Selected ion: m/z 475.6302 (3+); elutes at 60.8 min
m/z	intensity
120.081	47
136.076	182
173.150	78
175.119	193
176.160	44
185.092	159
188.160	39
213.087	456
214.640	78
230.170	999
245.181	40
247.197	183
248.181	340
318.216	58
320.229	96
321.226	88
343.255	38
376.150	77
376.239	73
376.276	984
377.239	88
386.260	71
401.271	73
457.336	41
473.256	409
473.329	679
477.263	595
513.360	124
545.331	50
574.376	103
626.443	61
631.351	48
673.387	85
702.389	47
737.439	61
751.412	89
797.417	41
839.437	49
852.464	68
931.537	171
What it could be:
#1 (tmt)-LLGLPAGTVAQR: 90%
Modified residues: a TMT 6/10/11-plex tag on the N-terminus | Molecular formula: C61[13C]4H114N17[15N]O17 | Explained intensity: 21% | Cleavages seen: 6 of 11 | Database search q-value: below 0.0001 | Precursor neutral mass: 1423.869 Da | Order taken from the database: L2-G3, G7-Q11
Matched peaks: y1 at 175.12; whole tag at 230.17; b1 at 343.26; b3 at 513.36; b4 at 626.44; y6 at 631.35; y7 at 702.39

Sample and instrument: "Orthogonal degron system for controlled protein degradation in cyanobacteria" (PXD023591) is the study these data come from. The origin of the sample is Synechococcus elongatus PCC 7942 = FACHB-805. Digestion was done with trypsin.